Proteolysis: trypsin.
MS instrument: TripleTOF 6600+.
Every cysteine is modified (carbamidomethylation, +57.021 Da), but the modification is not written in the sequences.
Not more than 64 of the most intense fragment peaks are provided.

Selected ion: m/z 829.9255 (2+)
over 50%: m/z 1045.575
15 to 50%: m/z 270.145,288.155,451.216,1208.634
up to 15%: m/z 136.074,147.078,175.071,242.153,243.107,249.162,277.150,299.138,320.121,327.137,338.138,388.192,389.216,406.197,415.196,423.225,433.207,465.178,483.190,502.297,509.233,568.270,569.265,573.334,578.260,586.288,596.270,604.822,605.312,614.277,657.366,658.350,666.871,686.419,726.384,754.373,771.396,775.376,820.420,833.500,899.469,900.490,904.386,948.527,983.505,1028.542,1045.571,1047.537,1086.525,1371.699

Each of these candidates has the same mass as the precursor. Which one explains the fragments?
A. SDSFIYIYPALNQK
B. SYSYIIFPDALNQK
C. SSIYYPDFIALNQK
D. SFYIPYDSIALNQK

The answer is C.

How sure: 99%
Marked peaks: 1208.63 y10, 270.15 b3-H2O, 288.16 b3, 451.22 b4, 1371.70 y11, 614.28 b5, 573.33 y5, 586.29 a5, 389.22 y3, 299.14 internal-YY-CO, 423.23 a4, 136.07 imm. Y, 596.27 b5-H2O, 1028.54 y9-NH3, 502.30 y4, 833.50 y7, 1045.57 y9, 433.21 b4-H2O, 604.82 y10++, 686.42 y6, 657.37 internal-PDFIAL, 948.53 y8, 327.14 internal-YY, 175.07 b2, 1086.53 b9, 147.08 a2, 243.11 internal-NQ